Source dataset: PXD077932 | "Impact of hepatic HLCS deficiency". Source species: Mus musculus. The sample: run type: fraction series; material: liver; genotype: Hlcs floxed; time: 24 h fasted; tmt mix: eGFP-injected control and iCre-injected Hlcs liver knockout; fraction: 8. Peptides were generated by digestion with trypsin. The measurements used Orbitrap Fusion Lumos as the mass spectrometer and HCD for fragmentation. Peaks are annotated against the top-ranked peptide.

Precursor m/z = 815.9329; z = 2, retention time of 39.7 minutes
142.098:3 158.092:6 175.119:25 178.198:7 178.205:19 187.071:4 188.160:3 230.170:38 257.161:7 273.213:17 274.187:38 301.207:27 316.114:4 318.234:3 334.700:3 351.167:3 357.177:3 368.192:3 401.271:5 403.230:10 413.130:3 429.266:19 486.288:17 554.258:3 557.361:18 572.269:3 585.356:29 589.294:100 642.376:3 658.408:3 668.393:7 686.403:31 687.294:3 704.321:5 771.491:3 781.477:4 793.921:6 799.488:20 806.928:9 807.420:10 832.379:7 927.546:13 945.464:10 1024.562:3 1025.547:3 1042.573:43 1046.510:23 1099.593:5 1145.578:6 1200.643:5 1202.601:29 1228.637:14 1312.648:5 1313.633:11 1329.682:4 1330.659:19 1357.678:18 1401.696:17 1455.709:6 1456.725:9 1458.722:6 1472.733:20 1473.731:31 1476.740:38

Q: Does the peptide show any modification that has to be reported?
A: Yes. The peptide carries the following: a TMT 6/10/11-plex tag on the N-terminus.

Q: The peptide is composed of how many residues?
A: The peptide has 13 residues.

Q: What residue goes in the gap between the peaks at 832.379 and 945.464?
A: Subtraction gives 113.085, which matches the residue mass of leucine or isoleucine (L/I) (113.084).

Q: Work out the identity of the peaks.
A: {"y(1)-NH3": 158.092, "y(1)": 175.119, "int GE": 187.071, "intact tag": 230.170, "y(2)-NH3": 257.161, "a(1)": 273.213, "y(2)": 274.187, "b(1)": 301.207, "int GEE": 316.114, "int LQD": 357.177, "a(2)": 401.271, "y(3)": 403.230, "b(2)": 429.266, "b(3)": 486.288, "a(4)": 557.361, "y(5)-NH3": 572.269, "b(4)": 585.356, "y(5)": 589.294, "a(5)": 658.408, "b(5)-H2O": 668.393, "b(5)": 686.403, "y(6)-NH3": 687.294, "y(6)": 704.321, "a(6)": 771.491, "b(6)-H2O": 781.477, "b(6)": 799.488, "p-H2O^2": 806.928, "p-NH3^2": 807.420, "y(7)": 832.379, "b(7)": 927.546, "y(8)": 945.464, "b(8)-H2O": 1024.562, "b(8)-NH3": 1025.547, "b(8)": 1042.573, "y(9)": 1046.510, "b(9)": 1099.593, "y(10)": 1145.578, "a(10)": 1200.643, "y(11)": 1202.601, "b(10)": 1228.637, "y(12)-H2O": 1312.648, "y(12)-NH3": 1313.633, "a(11)": 1329.682, "y(12)": 1330.659, "b(11)": 1357.678}

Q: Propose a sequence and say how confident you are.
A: (tmt)-AQGVTLQDGEEVR
How sure: 0.99